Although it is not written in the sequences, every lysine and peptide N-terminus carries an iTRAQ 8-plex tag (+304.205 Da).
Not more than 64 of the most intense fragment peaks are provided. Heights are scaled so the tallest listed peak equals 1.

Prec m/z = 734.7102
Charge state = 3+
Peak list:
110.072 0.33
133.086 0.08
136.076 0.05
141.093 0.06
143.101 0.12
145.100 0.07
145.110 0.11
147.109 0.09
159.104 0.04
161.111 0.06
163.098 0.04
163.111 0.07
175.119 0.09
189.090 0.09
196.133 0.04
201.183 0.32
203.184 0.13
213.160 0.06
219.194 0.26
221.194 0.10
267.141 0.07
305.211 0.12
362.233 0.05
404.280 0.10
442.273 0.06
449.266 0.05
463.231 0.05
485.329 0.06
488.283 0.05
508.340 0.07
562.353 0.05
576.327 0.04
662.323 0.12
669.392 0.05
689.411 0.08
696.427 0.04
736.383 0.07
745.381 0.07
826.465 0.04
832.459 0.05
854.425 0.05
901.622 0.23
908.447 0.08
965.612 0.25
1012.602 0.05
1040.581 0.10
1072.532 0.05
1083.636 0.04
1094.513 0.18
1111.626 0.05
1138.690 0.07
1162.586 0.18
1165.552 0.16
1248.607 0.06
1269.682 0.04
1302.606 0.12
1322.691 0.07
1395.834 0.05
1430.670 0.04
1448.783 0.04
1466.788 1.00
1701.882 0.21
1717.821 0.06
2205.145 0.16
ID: HPDEAAFFDTASTGK
Reliability: fair
Observed mass: 2201.109 Da
Marked peaks: 508.340 -> y2 | 696.427 -> y4 | 442.273 -> b1 | 854.425 -> b5 | 463.231 -> b6++ | 1072.532 -> b7 | 110.072 -> imm(H) | 305.211 -> tag ion

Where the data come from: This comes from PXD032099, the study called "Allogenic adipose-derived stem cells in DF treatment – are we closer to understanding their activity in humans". The sample originates from Homo sapiens. The peptides result from digestion with trypsin. The spectra were recorded on Q Exactive. The peak lists were processed by MaxQuant, which moves fragments of known charge to their 1+ m/z.